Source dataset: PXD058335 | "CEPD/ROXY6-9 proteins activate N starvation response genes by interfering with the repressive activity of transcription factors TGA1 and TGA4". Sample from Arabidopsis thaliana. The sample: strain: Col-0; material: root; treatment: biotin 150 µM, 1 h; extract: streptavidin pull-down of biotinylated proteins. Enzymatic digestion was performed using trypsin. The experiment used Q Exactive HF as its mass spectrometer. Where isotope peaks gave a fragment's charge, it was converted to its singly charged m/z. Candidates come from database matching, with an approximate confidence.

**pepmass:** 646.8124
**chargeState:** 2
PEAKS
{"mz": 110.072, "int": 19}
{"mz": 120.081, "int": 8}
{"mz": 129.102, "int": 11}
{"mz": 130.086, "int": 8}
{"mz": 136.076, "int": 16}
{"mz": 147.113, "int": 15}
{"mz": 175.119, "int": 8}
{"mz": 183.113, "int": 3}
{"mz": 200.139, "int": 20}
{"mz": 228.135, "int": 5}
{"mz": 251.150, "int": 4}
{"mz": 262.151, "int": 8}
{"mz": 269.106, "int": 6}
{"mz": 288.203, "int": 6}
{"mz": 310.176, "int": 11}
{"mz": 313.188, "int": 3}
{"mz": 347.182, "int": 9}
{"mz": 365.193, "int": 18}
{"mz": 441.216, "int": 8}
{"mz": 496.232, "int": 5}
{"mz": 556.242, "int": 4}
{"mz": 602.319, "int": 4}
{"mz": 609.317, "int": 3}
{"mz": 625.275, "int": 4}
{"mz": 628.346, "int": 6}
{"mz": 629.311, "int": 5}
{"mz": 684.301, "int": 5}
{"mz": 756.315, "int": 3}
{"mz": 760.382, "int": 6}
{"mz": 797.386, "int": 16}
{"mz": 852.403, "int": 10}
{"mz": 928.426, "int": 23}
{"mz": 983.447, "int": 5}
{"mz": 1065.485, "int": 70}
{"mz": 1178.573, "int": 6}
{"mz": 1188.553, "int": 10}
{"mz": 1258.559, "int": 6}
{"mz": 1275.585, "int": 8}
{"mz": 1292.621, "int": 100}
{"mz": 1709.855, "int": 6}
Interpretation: NLHMLQDMYK (99%)
Precursor mass error: +3.8 ppm
Matched intensity: 60%
Cleavages seen: 9 of 9
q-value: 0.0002
Measured neutral mass: 1291.610 Da
Residues the ladder does not order: none
Peak labels: 110.072 (Imm-H), 129.102 (y1-H2O), 130.086 (y1-NH3), 136.076 (Imm-Y), 147.113 (y1), 200.139 (a2), 228.135 (b2), 251.150 (internal-LH), 269.106 (internal-HM), 310.176 (y2), 347.182 (b3-H2O), 365.193 (b3), 441.216 (y3), 496.232 (b4), 556.242 (y4), 609.317 (b5), 684.301 (y5), 797.386 (y6), 852.403 (b7), 928.426 (y7), 983.447 (b8), 1065.485 (y8), 1178.573 (y9)